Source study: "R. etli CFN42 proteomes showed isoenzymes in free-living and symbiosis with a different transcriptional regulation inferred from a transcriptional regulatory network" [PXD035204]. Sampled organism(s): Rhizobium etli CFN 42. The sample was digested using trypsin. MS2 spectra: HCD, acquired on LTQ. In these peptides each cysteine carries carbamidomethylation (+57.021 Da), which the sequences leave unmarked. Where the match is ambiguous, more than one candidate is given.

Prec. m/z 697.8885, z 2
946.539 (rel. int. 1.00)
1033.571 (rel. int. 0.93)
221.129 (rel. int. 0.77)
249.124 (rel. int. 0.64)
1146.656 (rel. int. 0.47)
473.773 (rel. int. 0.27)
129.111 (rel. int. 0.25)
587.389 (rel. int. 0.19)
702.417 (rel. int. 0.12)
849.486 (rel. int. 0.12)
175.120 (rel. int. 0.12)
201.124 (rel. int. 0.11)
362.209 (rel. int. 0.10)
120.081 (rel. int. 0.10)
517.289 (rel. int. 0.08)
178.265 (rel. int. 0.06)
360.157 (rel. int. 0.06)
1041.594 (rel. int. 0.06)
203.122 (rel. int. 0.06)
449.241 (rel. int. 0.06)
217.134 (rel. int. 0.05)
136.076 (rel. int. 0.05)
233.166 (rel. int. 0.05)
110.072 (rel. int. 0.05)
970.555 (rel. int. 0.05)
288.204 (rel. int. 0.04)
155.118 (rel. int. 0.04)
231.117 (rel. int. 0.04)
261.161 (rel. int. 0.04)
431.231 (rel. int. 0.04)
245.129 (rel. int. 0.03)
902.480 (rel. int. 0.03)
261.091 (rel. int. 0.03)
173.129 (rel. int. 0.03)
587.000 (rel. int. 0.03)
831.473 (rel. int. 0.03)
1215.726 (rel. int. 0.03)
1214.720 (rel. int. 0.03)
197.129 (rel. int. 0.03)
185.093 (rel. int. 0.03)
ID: TFISPFDSLVIR, 99%
Modifications: none | Calculated mass: 1393.7606 Da | Bond coverage: 8 of 11 | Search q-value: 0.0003 | Order taken from the database: T1-F2, S8-V10
Peak labels:
- 175.120: y1
- 288.204: y2
- 587.389: y5
- 702.417: y6
- 849.486: y7
- 946.539: y8
- 473.773: y8 2+
- 1033.571: y9
- 517.289: y9 2+
- 1146.656: y10
- 249.124: b2
- 362.209: b3
- 449.241: b4
- 831.473: y7-H2O
- 231.117: b2-H2O
- 431.231: b4-H2O
- 221.129: a2
- 173.129: internal IS-CO
- 185.093: internal SP
- 201.124: internal IS
- 217.134: internal PF-CO
- 233.166: internal FI-CO
- 245.129: internal PF
- 261.161: internal FI
- 360.157: internal PFD
- 120.081: immonium F